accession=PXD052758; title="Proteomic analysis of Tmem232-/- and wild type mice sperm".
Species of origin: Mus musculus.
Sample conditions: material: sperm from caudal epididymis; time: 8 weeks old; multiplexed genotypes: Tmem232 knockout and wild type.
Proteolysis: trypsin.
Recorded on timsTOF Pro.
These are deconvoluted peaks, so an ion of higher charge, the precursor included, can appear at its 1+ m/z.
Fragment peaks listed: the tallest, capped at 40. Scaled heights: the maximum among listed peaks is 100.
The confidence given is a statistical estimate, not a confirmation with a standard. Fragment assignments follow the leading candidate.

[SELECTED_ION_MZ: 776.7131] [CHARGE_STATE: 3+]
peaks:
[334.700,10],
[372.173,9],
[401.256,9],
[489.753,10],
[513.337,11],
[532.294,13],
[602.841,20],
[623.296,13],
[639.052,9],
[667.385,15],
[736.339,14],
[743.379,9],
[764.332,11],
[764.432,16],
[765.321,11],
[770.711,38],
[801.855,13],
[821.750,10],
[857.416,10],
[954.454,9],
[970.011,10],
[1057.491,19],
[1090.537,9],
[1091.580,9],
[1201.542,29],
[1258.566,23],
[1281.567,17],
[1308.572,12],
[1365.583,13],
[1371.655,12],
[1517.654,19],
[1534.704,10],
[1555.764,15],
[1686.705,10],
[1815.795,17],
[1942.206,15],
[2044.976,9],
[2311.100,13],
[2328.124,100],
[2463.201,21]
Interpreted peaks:
- 513.337: b_5
- 736.339: y_6
- 770.711: precursor-H2O³⁺
- 954.454: b_17²⁺
- 1815.795: y_15
- 2044.976: b_18
- 2328.124: precursor
Possible identities: {"KSALIDVENIEEHNAEDHHK": "60%"}